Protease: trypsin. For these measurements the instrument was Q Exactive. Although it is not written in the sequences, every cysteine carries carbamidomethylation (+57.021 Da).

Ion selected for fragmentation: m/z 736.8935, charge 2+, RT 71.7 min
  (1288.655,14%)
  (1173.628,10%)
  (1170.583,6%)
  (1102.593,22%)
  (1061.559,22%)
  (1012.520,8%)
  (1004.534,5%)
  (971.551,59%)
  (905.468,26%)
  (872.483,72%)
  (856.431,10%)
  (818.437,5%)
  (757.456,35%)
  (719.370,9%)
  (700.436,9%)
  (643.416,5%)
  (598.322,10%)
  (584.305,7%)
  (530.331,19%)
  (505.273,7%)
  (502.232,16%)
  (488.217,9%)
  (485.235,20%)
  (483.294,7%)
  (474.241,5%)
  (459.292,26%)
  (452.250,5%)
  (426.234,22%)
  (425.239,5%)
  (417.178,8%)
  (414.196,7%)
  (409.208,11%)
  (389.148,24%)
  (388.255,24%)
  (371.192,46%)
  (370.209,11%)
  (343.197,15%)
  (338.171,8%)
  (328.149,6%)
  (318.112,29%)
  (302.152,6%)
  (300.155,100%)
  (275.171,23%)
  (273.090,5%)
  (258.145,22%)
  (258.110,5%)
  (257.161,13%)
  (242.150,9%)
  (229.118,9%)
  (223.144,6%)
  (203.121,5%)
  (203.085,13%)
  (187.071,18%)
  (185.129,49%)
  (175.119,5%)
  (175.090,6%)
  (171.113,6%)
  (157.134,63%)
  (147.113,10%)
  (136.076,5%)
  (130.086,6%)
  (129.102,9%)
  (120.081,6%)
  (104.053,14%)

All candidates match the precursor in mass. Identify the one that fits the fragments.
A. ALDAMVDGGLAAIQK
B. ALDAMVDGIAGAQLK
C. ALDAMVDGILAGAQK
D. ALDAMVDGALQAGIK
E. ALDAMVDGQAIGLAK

ALDAMVDGGLAAIQK, choice A. Matched b and y fragment ions: 17 for A, 14 for B, 13 for C, 13 for D and 13 for E.

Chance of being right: 99%
Assigned peaks:
mz,ion
104.053,imm(M)
129.102,y1-H2O
130.086,y1-NH3
147.113,y1
157.134,a2
171.113,internal GL
175.090,internal AM-CO
185.129,b2
203.085,internal AM
229.118,internal LD
242.150,internal IQ
257.161,y2-H2O
258.145,y2-NH3
275.171,y2
300.155,b3
302.152,internal AMV
318.112,internal DAM
343.197,a4
371.192,b4
388.255,y3
417.178,internal DAMV
459.292,y4
474.241,a5
502.232,b5
530.331,y5
643.416,y6
700.436,y7
757.456,y8
872.483,y9
971.551,y10
1102.593,y11
1173.628,y12
1288.655,y13
Probable co-eluting peptide: EGLLGVSVVDAATSR [z=2] - y1 175.119, b2 187.071, y5 505.273, y7 719.370, y8 818.437, y9 905.468, y10 1004.534, y11 1061.559